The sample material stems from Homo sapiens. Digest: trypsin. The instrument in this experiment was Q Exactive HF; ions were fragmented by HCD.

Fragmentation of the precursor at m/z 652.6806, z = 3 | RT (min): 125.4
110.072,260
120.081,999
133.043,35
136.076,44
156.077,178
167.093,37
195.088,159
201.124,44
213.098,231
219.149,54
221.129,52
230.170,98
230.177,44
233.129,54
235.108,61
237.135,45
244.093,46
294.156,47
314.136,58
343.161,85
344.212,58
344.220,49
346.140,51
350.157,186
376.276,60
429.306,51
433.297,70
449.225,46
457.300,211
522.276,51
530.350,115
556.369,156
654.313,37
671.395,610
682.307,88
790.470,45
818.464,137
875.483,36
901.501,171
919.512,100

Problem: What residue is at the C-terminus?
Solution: The residue is histidine (H).

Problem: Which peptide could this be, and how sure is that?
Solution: {"(+229.16)-NLVDFTFVENVVHGH": "99%"}

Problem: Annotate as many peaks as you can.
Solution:
H immonium: 110.072
F immonium: 120.081
y(1): 156.077
y(2)-H2O: 195.088
y(2): 213.098
whole tag: 230.170
internal VH: 237.135
internal EN: 244.093
internal VHG: 294.156
internal VEN: 343.161
b(1): 344.212
y(3): 350.157
a(2): 429.306
y(4): 449.225
b(2): 457.300
b(3): 556.369
b(4): 671.395
a(5): 790.470
b(5): 818.464
b(6)-H2O: 901.501
b(6): 919.512